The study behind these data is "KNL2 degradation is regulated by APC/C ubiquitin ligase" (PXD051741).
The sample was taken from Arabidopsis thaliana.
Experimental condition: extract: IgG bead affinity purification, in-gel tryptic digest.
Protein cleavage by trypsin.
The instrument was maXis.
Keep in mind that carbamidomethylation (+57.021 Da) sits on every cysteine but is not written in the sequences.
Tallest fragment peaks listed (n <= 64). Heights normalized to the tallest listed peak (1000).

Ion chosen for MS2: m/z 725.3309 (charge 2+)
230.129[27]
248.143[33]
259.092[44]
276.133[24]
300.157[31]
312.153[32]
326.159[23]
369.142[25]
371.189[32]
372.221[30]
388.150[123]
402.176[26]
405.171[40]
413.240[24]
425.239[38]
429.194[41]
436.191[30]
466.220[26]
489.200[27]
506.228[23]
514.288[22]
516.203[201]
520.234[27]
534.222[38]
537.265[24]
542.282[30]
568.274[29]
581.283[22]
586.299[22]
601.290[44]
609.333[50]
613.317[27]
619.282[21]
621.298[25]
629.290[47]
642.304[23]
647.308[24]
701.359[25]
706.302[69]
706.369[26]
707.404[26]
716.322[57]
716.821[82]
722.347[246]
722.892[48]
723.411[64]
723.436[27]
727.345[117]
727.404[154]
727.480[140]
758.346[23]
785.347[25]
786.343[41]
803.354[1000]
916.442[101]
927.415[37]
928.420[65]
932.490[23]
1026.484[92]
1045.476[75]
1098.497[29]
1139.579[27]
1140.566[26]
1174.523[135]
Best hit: QFEEIPGESEER - 0.99
Modified residues: none; Molecular formula: C61H92N16O25; Calculated mass: 1448.6420 Da; Precursor error: +3.6 ppm; Matched intensity: 53%; Backbone bonds with an ion: 6 of 11; Residues whose order the peaks leave open: Q1-F2, G7-E8, S9-R12
Fragment ions: y(7) = 803.354 | b(4)-18 = 516.203 | y(10) = 1174.523 | b(3)-17 = 388.150 | y(8) = 916.442 | prec-17^2+ = 716.821 | y(9) = 1045.476 | y(6) = 706.302 | prec-18^2+ = 716.322 | b(5)-18 = 629.290 | internal-EE = 259.092 | b(3) = 405.171 | b(4) = 534.222 | a(2) = 248.143 | y(4) = 520.234 | y(7)^2+ = 402.176 | y(7)-18 = 785.347 | b(2) = 276.133 | b(5) = 647.308 | a(4) = 506.228